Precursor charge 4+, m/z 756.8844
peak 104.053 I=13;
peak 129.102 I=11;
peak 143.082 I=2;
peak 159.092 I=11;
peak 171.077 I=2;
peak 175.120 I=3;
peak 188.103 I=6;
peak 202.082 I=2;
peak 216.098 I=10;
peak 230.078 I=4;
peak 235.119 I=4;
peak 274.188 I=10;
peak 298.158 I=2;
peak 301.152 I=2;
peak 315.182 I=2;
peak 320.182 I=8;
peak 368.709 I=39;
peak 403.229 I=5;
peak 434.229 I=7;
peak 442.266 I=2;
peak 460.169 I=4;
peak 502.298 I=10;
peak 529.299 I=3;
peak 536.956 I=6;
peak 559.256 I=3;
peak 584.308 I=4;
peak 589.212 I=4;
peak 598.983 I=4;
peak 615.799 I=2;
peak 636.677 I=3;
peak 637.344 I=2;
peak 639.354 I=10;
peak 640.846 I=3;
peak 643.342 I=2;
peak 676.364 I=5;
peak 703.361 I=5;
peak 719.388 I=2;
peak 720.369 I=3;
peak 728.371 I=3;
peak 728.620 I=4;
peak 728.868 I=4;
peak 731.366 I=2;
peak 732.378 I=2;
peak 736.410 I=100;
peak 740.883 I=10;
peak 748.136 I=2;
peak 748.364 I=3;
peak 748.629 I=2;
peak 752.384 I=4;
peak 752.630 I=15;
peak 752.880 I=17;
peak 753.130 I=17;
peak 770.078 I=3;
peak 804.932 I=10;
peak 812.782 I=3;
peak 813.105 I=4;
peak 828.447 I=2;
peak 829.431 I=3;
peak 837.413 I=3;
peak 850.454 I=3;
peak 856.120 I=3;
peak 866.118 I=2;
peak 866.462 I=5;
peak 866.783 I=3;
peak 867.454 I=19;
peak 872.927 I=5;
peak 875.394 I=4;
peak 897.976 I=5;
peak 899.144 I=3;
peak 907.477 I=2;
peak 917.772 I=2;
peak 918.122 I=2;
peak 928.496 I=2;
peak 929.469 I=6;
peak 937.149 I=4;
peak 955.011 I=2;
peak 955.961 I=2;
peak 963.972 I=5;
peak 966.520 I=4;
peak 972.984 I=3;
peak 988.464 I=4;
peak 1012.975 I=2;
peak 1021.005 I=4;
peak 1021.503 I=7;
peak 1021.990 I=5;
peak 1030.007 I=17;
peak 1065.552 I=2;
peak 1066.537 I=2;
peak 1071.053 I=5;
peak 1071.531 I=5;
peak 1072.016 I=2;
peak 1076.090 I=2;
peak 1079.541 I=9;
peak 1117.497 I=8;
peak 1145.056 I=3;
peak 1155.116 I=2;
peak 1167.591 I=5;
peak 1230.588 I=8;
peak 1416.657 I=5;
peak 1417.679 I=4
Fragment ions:
- y6, 736.410
- y6^2, 368.709
- y7, 867.454
- precursor-17^4 13C2, 753.130
- precursor-17^4 13C, 752.880
- b18^2, 1030.007
- precursor-17^4, 752.630
- imm(M), 104.053
- imm(W), 159.092
- y2, 274.188
- y14^2, 804.932
- b2, 216.098
- y13^2, 740.883
- y5, 639.354
- y4, 502.298
- b19^2, 1079.541
- b11, 1230.588
- y5^2, 320.182
- b10, 1117.497
- b18-17^2, 1021.503
- y7^2, 434.229
- a2, 188.103
- y14^3, 536.956
- b16^2, 929.469
- y12^2, 676.364
- y15^2, 897.976
- b15^2, 872.927
- b12, 1416.657
- y10, 1167.591
- y3, 403.229
- b17-18^2, 963.972
- precursor-18^4, 752.384
- y10^2, 584.308
- y25^4 13C, 728.620
- y15^3, 598.983
- y25^4 13C2, 728.868
- b18-18^2, 1021.005
- b4, 460.169
- b9, 988.464
- y24^3, 937.149
- int PH, 235.119
- y8, 966.520
- b5, 589.212
- y20^3, 770.078
- y1, 175.120
- b17^2, 972.984
- y25^4, 728.371
- y11^2, 640.846
- b14^2, 837.413
- y16^3, 636.677
- b10^2, 559.256
- b20^2, 1145.056
- y21^3, 812.782
- int SN, 202.082
- int SNV, 301.152
- y13-17^2, 732.378
- b11^2, 615.799
- int WK, 315.182
- b24^3, 917.772
- y6-17, 719.388
- int KEAL, 442.266
Hits:
1) NTDEEKSALELWKEALSNVMPHVEVR	near certain
Chemical formula: C131H210N36O44S; Monoisotopic mass: 3023.5022 Da; Explained intensity: 81%; Bond coverage: 22 of 25; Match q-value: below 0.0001; Protein match: Small ribosomal subunit protein uS7 (rpsG, F0REY9); Position in protein: 53-78; Organism: Cellulophaga lytica

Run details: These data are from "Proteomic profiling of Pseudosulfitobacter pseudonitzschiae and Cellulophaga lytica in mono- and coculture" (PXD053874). Organisms in this study: Cellulophaga lytica and Pseudosulfitobacter pseudonitzschiae. The sample: material: cells from agar colonies; medium: RMAR agar (1.2% agar). Protease: trypsin. Mass spectrometer: Orbitrap Exploris 480. Fragmentation method: HCD.